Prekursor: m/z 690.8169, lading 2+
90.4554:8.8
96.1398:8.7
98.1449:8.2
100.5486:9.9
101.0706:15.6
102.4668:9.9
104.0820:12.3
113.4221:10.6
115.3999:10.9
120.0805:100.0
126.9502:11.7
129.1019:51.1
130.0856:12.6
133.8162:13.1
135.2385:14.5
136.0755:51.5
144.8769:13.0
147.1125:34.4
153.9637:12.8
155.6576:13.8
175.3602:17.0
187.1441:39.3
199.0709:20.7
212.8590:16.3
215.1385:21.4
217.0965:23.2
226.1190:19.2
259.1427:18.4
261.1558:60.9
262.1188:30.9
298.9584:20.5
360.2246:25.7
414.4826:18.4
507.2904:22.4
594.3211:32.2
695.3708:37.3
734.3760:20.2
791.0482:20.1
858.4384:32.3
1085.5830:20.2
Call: FNM[Oxidation]NYTSFVNK, 0.99
Monoisotopic mass: 1379.6180 Da; Mass error: +0.9 ppm; Explained intensity: 52%; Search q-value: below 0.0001; Measured neutral mass: 1379.619 Da
Fragment matches: 120.0805: F immonium, 129.1019: y1-H2O, 130.0856: y1-NH3, 136.0755: Y immonium, 147.1125: y1, 261.1558: y2, 262.1188: b2, 360.2246: y3, 507.2904: y4, 594.3211: y5, 695.3708: y6, 858.4384: y7

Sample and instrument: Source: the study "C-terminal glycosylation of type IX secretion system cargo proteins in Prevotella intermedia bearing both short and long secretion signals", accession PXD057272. This sample is of Prevotella intermedia ATCC 25611 = DSM 20706 origin. Proteolysis: trypsin. Instrument = Orbitrap Fusion Lumos.